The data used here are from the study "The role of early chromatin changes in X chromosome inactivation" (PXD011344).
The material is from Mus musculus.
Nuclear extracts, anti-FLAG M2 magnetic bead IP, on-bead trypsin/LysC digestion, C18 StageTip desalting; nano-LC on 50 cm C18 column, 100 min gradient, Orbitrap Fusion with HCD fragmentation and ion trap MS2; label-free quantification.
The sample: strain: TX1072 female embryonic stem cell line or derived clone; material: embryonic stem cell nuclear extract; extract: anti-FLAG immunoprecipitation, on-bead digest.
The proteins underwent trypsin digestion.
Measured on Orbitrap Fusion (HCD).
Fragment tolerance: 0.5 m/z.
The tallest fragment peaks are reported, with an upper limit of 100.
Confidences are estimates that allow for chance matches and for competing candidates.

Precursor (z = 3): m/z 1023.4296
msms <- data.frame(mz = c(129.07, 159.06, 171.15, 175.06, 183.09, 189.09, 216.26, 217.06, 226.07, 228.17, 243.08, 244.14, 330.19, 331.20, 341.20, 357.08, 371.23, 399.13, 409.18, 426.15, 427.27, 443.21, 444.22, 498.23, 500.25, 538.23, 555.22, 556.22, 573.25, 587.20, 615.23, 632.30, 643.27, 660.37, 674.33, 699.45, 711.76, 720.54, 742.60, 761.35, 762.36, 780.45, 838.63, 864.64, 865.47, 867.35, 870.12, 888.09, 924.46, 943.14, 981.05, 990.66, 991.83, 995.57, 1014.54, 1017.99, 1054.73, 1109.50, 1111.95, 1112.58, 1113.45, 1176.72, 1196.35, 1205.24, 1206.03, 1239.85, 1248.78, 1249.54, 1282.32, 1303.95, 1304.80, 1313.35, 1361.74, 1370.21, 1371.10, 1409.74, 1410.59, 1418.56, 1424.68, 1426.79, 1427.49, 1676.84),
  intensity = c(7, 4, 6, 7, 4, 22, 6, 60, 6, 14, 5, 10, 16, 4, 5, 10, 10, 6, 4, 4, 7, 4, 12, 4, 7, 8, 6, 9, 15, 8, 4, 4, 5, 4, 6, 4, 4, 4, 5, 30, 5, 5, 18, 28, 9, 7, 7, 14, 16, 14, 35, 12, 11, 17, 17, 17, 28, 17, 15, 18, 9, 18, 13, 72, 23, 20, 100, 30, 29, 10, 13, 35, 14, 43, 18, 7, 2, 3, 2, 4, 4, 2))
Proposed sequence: SELNESGEDFGEVHENWNAYSSSEHSK
Probability correct: 0.99
PTMs: none
Formula: C129H182N36O52
Calculated monoisotopic mass: 3067.2704 Da
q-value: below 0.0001
From protein: H/ACA ribonucleoprotein complex non-core subunit NAF1 (Naf1, Q3UMQ8)
Residues: 332-358
Species: Mus musculus
Residues the ladder does not order: S1-E2, G11-E12, H14-W17, H25-K27
Ions assigned: y22^2 1248.78, y21^2 1205.24, b2 217.06, y24^2 1370.21, y17^2 981.05, y23^2 1313.35, y7 761.35, y18^2 1054.73, a2 189.09, y14^2 838.63, y20^2 1176.72, y10 1109.50, y9 995.57, y8 924.46, b3 330.19, y19^2 1111.95, b5 573.25, y15^2 888.09, b4 444.22, y3 371.23, b5-NH3 556.22, y5 587.20, y1-H2O 129.07, y4 500.25, b4-NH3 427.27, y6 674.33, y7 13C 762.36, b6-NH3 643.27, y9^2 498.23, a6 632.30, y25^2 1426.79, b6 660.37, imm W 159.06, b4-H2O 426.15